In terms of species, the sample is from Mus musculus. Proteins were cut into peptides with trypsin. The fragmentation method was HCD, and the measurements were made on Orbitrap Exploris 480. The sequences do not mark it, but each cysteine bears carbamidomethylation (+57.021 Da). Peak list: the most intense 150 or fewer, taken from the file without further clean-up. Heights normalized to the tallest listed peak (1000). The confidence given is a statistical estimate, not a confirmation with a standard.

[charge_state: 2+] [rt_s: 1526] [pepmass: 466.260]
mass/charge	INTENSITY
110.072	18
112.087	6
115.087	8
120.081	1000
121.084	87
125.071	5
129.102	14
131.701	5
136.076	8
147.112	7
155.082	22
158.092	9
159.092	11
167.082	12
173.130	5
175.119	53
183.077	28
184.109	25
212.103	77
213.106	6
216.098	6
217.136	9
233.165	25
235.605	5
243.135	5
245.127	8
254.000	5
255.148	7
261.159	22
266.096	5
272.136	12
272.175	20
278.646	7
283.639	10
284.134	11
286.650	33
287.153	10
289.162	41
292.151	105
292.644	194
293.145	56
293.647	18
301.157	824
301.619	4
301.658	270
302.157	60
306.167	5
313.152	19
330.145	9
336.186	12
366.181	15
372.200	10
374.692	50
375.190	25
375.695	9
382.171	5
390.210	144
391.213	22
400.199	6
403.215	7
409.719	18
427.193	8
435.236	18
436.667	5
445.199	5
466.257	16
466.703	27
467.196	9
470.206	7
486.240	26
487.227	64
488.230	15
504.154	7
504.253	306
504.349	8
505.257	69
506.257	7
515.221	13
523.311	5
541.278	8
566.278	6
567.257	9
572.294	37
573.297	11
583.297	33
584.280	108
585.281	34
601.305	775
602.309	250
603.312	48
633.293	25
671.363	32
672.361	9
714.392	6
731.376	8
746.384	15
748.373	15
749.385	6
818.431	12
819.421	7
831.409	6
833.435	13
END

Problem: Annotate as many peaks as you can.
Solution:
immonium H 110.072
immonium R-NH3 112.087
immonium F 120.081
immonium F+i 121.084
immonium Y 136.076
y1-NH3 158.092
y1 175.119
a2 233.165
y2-NH3 255.148
b2 261.159
y2 272.175
y4^2 286.650
y4^2+i 287.153
y5^2 336.186
internal VHY 400.199
y6^2 409.719
y3 435.236
y4 572.294
y4+i 573.297
y5 671.363
y5+i 672.361
y6 818.431

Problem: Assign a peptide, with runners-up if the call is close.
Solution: IFVHYPR (0.99)

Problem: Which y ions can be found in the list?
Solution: y1, y2, y3, y4, y5 and y6.

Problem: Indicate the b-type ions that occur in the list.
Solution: b2.

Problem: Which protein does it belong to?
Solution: Evolutionarily conserved signaling intermediate in Toll pathway, mitochondrial (Ecsit, Q9QZH6), residues 150 to 156.

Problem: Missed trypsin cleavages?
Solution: Missed cleavages: none.